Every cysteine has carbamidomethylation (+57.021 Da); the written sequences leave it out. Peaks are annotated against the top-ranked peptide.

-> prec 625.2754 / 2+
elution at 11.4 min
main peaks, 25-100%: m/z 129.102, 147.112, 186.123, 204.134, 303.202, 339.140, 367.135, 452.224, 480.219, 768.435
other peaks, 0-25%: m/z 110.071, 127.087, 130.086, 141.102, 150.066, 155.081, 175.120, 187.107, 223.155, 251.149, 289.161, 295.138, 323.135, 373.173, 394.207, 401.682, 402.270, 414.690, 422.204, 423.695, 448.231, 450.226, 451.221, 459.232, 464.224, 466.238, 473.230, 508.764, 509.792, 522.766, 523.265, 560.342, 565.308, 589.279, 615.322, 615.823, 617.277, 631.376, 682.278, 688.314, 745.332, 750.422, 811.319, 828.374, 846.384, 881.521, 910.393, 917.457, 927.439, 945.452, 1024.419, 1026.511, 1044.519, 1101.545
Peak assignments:
y1 +R	175.120
y3 +GG	289.161
y6 +YDD	682.278
y7 +E	811.319
y8 +V	910.393
b2 +GP	155.081
b4-17	323.135
b5-17	422.204
a2	127.087
Call: GPANVEYDDGGR
Confidence in the match: high, 90%
PTMs: none
Formula: C51H76N16O21
Bonds covered: 6 of 11

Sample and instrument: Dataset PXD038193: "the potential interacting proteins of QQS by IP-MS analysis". The sample is from Arabidopsis thaliana. Sample details: material: anthers; time: flower stage 12-15; genotype: QQS overexpression (35S:QQS-Flag); extract: anti-FLAG immunoprecipitation. Cleavage enzyme: trypsin. Note that the data were acquired on LTQ with HCD fragmentation.